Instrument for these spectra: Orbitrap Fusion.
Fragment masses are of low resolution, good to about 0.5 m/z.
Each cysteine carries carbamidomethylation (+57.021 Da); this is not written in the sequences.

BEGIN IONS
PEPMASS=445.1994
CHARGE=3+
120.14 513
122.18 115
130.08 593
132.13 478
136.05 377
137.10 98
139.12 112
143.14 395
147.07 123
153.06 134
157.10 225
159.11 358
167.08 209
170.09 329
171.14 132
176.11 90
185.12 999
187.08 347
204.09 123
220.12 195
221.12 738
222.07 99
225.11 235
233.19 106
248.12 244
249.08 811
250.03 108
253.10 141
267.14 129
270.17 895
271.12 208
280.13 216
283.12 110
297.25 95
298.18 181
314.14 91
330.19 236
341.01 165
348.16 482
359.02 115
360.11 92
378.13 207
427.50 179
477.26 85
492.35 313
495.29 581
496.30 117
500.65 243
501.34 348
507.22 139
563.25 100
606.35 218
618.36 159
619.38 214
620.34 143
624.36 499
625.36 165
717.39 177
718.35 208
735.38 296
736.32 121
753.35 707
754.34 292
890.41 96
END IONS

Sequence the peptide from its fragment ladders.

The precursor is at m/z 445.1994, its charge is 3+, and its neutral mass is 1332.576 Da.

y ions read from the C-terminal end; the starting point is water plus a proton (19.018):
y? 185.12: +166.10 = an unread stretch
y? 348.16: +163.04 = Y
y? 495.29: +147.13 = F
y? 624.36: +129.07 = E
y? 753.35: +128.99 = E
y? 890.41: +137.06 = H
From: last y ion; to: whole peptide (MH+); difference: 443.17 = an unread stretch

Reading, N- to C-terminus: [443.17]HEEFY[166.10] (unresolved stretches are given as masses).

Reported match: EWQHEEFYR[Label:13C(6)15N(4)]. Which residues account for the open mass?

- EWQ: calculated 443.180, observed 443.17
- R[Label:13C(6)15N(4)]: calculated 166.109, observed 166.10
The peptide's calculated mass is 1332.576 Da.

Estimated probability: 99%
Assignments: imm F = 120.14, imm Y = 136.05, imm W = 159.11, y1-H2O = 167.08, y1 = 185.12, y3²⁺ = 248.12, y2-H2O = 330.19, y2 = 348.16, y3-H2O = 477.26, y3 = 495.29, y3 M+1 = 496.30, b4-H2O = 563.25, y4 = 624.36, y4 M+1 = 625.36, y5 = 753.35, y5 M+1 = 754.34, y6 = 890.41